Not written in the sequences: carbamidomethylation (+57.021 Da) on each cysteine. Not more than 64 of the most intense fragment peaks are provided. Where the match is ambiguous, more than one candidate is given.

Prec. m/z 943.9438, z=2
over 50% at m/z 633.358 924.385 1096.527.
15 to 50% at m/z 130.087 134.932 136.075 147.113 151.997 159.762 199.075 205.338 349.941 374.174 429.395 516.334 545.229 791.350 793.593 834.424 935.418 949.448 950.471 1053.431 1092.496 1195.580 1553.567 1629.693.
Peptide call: KEGDDFVFDNSPEFLK
P(correct): 90%
Modifications: none
Molecular formula: C86H123N19O29
Theoretical neutral mass: 1885.8734 Da
Mass error: -0.2 ppm
Share of listed intensity explained: 46%
Cleavages seen: 7 of 15
Taxon: Bacillus atrophaeus
Precursor neutral mass: 1885.873 Da
Matched peaks: 130.087: y1-NH3, 147.113: y1, 545.229: b5, 633.358: y5, 791.350: b7, 834.424: y7, 935.418: precursor-NH3(2+), 949.448: y8, 1053.431: b9, 1096.527: y9, 1195.580: y10

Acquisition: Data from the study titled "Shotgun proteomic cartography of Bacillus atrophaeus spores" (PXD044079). Sample species: Bacillus atrophaeus ATCC 9372. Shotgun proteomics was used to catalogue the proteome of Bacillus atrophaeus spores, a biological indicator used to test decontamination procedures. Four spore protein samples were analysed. Recorded for this sample: strain: ATCC 9372; material: spores; extract: SDS-PAGE single band, trypsin digest. The protease used was trypsin. MS instrument: Q Exactive HF.